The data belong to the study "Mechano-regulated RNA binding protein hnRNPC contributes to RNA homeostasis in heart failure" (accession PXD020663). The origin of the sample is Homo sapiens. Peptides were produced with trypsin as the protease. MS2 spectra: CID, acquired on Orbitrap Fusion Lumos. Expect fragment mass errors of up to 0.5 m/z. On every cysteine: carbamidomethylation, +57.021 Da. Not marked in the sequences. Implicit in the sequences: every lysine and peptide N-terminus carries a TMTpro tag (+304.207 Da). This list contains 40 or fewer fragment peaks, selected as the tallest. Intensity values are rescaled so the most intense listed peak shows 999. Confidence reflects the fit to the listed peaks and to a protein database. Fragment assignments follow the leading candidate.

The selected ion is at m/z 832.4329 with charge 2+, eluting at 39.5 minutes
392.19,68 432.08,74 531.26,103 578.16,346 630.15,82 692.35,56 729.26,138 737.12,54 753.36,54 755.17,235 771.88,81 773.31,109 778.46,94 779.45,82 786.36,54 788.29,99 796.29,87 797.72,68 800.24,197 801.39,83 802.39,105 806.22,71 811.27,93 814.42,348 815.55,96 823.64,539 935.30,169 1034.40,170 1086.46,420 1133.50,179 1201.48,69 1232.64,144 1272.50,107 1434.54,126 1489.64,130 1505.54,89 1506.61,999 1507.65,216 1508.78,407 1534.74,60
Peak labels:
432.08: y4+
531.26: y5+ +V
630.15: y6+ +V
729.26: y7+ +V
1086.46: y10+ +NNE
1201.48: y11+ +D
1272.50: y12+ +A
392.19: b1+ +S
578.16: b3+ +AD
692.35: b4+ +N
806.22: b5+ +N
935.30: b6+ +E
1034.40: b7+ +V
1133.50: b8+ +V
1232.64: b9+ +V
1489.64: b12+ +GAE
788.29: b5-H2O+
823.64: p-H2O++
Assignment: SADNNEVVVGAER (99%)
Mods: only the fixed ones; Precursor error: +0.9 ppm; Bonds covered: 10 of 12; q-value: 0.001; Protein: Delta-sarcoglycan (SGCD, Q92629); Observed mass: 1662.851 Da; Order not fixed by the main ion series: G10-E12